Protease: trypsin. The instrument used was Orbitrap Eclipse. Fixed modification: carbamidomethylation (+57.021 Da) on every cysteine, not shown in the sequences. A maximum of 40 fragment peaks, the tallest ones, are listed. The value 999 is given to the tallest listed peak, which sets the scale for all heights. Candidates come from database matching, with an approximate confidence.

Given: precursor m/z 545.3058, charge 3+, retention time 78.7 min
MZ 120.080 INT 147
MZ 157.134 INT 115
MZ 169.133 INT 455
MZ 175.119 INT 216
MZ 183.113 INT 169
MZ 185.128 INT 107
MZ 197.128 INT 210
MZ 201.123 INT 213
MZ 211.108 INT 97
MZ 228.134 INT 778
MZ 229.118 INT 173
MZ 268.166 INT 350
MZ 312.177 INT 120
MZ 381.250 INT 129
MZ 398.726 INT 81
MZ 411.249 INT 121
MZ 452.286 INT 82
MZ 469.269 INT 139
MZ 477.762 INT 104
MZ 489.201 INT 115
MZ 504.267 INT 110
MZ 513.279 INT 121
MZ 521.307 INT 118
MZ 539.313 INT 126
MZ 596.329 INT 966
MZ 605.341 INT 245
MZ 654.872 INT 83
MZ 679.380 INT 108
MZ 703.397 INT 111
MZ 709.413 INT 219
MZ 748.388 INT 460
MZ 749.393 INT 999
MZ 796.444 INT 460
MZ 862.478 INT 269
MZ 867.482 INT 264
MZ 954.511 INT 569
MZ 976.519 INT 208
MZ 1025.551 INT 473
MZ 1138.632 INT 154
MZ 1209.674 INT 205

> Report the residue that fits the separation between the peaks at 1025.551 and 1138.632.
The interval measures 113.081 and matches leucine or isoleucine (L/I), residue mass 113.084.

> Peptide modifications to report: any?
No modification to report.

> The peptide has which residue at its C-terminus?
Arginine, written R.

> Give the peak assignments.
y1 +R	175.119
y2 +H	312.177
y3 +V	411.249
y4 +Q	539.313
y5 +G	596.329
y6 +I	709.413
y7 +S	796.444
y7++	398.726
y8 +A	867.482
y9 +S	954.511
y9++	477.762
y10 +A	1025.551
y10++	513.279
y11 +L	1138.632
y12 +A	1209.674
y12++	605.341
y13++ +V	654.872
y14++ +P	703.397
y14+++	469.269
b2 +ID	229.118
y10-H2O++	504.267
b2-H2O	211.108
a2	201.123
internal AL-CO	157.134
internal PV-CO	169.133
internal AL	185.128
internal PV	197.128
internal QV	228.134
internal PVA	268.166
internal PVAL	381.250
internal PVALA	452.286

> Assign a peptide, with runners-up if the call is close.
IDPVALASASIGQVHR
Confidence: 99%
Other contenders: none